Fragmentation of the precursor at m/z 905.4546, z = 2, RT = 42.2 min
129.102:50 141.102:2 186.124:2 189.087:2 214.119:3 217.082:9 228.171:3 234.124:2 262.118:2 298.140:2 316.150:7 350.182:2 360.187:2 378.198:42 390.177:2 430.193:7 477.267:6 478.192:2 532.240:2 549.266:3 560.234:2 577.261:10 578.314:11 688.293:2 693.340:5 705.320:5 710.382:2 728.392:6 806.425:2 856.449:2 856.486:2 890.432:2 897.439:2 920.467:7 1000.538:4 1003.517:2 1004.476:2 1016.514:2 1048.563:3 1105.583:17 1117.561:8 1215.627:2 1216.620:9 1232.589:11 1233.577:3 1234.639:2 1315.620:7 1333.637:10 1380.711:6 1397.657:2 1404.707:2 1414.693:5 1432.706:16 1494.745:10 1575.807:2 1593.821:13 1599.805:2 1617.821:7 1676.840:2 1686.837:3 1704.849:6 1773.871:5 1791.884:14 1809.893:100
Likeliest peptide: TDVNFQGKNLDTVKGSS
P(correct): 0.99
Mods: none | Molecular formula: C76H124N22O29 | Theoretical neutral mass: 1808.8905 Da | Error: +2.3 ppm | Share of listed intensity explained: 78% | Observed mass: 1808.895 Da
What each peak is:
- 186.124: int GK
- 189.087: a2
- 214.119: int VN
- 217.082: b2
- 228.171: int VK
- 234.124: int NF-28
- 262.118: int NF
- 298.140: b3-18
- 316.150: b3
- 360.187: y4-18
- 378.198: y4
- 390.177: int NFQ
- 430.193: b4
- 477.267: y5
- 549.266: a5
- 560.234: b5-17
- 577.261: b5
- 578.314: y6
- 688.293: b6-17
- 693.340: y7
- 705.320: b6
- 806.425: y8
- 890.432: b8
- 920.467: y9
- 1004.476: b9
- 1048.563: y10
- 1105.583: y11
- 1117.561: b10
- 1215.627: y12-18
- 1216.620: y12-17
- 1232.589: b11
- 1315.620: b12-18
- 1333.637: b12
- 1380.711: y13
- 1404.707: a13
- 1414.693: b13-18
- 1432.706: b13
- 1494.745: y14
- 1575.807: y15-18
- 1593.821: y15
- 1599.805: b15-18
- 1617.821: b15
- 1686.837: b16-18
- 1704.849: b16
- 1809.893: precursor

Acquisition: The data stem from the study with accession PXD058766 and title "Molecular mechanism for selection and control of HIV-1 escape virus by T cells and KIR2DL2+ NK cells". The study covers Homo sapiens and Human immunodeficiency virus 1. Sample details: strain: CD4.221-C*12:02; material: B lymphoblastoid cells; treatment: HIV-1 NL4-3 PolV472A infection; genotype: virus Pol V472A mutant; time: 3 days post infection; extract: HLA class I peptides (W6/32 immunoprecipitation); fraction: odd fraction pool. The peptides were analyzed without enzymatic digestion. Instrument used: Q Exactive HF.